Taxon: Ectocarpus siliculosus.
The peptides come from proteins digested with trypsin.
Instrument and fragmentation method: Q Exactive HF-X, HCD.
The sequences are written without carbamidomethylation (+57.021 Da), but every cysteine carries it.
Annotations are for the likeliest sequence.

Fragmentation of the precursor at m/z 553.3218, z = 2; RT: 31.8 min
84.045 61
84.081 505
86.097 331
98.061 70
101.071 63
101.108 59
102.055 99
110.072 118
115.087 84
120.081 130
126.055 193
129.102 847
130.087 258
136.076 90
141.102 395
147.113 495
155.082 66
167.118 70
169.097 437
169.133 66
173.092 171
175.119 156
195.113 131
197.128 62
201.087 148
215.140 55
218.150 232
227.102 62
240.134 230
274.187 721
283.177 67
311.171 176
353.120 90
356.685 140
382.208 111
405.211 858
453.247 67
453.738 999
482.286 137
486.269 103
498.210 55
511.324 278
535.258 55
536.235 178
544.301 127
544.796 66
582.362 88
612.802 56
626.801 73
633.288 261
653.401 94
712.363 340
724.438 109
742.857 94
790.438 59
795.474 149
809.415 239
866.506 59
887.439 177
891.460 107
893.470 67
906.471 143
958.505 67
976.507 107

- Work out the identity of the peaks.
  - y1, 147.113
- y2, 218.150
- y5, 511.324
- y6, 582.362
- y7, 653.401
- y8, 724.438
- y9, 795.474
- y10, 866.506
- y11 2+, 482.286
- b3, 240.134
- b4, 311.171
- b5, 382.208
- b6, 453.247
- y1-H2O, 129.102
- y1-NH3, 130.087
- a2, 115.087
- a4, 283.177
- K-NH3 immonium, 84.081
- K immonium, 101.108

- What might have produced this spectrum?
  AAPAAAAAPPVAK
Chance of being right: 99%

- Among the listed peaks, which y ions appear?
  y1, y2, y5, y6, y7, y8, y9, y10 and y11.

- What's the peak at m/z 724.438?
  Ion: y8. m/z: 724.438. Corresponds to the last 8 residues (AAAPPVAK), charge 1+.

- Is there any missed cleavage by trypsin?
  None.

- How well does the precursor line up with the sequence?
  That is an error of -0.1 ppm, since the calculated m/z is 553.3218.